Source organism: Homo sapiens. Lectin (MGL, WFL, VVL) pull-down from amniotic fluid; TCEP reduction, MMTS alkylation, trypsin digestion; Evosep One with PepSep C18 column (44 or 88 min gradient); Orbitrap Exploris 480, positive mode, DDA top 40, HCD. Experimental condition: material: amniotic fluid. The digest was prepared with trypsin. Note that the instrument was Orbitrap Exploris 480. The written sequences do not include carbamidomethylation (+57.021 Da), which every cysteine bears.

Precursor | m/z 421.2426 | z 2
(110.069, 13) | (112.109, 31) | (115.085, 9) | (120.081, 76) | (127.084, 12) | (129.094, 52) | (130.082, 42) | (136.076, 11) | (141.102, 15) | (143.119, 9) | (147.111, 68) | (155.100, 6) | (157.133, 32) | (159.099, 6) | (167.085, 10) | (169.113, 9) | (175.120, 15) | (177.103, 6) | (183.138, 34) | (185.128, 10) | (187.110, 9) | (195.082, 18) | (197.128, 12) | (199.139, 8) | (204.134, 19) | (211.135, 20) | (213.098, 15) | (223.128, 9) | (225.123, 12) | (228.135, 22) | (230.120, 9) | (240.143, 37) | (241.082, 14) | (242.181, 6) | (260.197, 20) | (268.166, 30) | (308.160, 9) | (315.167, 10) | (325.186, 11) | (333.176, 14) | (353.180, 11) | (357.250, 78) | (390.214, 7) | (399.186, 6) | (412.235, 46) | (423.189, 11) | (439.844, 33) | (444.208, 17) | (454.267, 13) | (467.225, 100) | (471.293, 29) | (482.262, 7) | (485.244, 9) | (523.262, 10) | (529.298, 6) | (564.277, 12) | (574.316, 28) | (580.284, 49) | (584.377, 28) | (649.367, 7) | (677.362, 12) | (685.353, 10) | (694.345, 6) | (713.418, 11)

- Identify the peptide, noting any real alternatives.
  QELNPLK
Certainty: 99%

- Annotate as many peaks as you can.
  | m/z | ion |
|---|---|
| 467.23 | b4-H2O |
| 357.25 | y3 |
| 147.11 | y1 |
| 412.24 | prec-H2O²⁺ |
| 471.29 | y4 |
| 584.38 | y5 |
| 260.20 | y2 |
| 241.08 | b2-NH3 |
| 454.27 | y4-NH3 |
| 677.36 | b6-H2O |
| 564.28 | b5-H2O |
| 353.18 | b3-H2O |
| 713.42 | y6 |
| 325.19 | int. LNP |

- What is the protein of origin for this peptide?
  Extracellular glycoprotein lacritin (LACRT, Q9GZZ8), residues 79 to 85.

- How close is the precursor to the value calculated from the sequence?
  The calculated m/z equals 421.2425; accordingly, the error equals +0.2 ppm.